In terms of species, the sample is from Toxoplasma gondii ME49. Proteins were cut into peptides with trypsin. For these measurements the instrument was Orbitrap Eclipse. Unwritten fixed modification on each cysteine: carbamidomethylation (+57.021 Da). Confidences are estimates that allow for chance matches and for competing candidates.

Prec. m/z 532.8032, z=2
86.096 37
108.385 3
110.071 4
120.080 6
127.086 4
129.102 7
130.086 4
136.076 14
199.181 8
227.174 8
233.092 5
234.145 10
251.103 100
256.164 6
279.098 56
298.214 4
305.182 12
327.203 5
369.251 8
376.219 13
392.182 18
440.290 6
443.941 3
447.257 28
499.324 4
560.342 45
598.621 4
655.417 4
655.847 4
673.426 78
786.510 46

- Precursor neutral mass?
  1063.592 Da, calculated as (m/z − 1.00728) × 2.

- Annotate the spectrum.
  y2 +SK 234.145; y3 +A 305.182; y4 +A 376.219; y5 +A 447.257; y6 +L 560.342; y7 +L 673.426; y8 +I 786.510; b2 +DY 279.098; b3 +I 392.182; y1-18 129.102; y1-17 130.086; y7-18 655.417; a2 251.103; int IL-28 199.181; int IL 227.174; int LAA 256.164; int LLA 298.214; int LAAA 327.203; int LLAA 369.251; imm L/I 86.096; imm Y 136.076

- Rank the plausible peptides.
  {"DYILLAAASK": "99%"}

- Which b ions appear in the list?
  b2 and b3.

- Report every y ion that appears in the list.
  y2, y3, y4, y5, y6, y7 and y8.